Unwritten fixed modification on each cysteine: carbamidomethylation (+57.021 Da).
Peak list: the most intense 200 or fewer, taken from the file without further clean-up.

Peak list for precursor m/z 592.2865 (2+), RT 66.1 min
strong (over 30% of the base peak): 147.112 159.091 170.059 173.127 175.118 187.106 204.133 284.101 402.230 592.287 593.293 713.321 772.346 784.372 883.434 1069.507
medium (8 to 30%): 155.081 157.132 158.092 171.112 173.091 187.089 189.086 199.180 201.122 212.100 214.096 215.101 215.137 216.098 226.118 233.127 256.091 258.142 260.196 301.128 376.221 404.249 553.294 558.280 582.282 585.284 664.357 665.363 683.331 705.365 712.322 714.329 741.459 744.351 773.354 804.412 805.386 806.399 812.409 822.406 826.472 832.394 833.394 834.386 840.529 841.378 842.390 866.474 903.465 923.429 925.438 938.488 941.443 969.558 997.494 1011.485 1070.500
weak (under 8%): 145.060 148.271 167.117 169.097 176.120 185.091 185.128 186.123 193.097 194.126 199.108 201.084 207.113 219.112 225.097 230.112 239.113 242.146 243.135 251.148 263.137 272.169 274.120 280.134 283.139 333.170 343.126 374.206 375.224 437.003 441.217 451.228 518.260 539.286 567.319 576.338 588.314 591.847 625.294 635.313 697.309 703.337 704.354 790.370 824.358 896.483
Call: WNVTTTNYGK
Estimated confidence: 99%
Mods: none | Formula: C53H78N14O17 | Theoretical neutral mass: 1182.5669 Da | Precursor error: -7.2 ppm | Matched intensity: 27% | Backbone bonds with an ion: 8 of 9 | Protein match: E3 ubiquitin-protein ligase RNF123 (RNF123, Q5XPI4) | Position in protein: 181-190 | Organism: Homo sapiens | Order not shown by the fragments: N7-Y8
Fragment annotation: y1 at 147.112 | y2 at 204.133 | y5 at 582.282 | y6 at 683.331 | y7 at 784.372 | y9 at 997.494 | b2 at 301.128 | b6 at 703.337 | y2-H2O at 186.123 | y2-NH3 at 187.106 | b2-NH3 at 284.101 | precursor++ at 592.287 | imm W at 159.091

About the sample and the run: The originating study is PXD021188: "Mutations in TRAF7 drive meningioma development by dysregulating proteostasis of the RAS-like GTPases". The material is from Homo sapiens. The study asks how loss of the E3 ubiquitin ligase TRAF7, mutated in meningioma, rewires the proteome of primary meningeal cells. These shotgun proteome runs likely compare TRAF7 knockdown (shTRAF7) with GFP control knockdown (shGFP), in triplicate. Cleaved with trypsin. Instrument for these spectra: Q Exactive HF.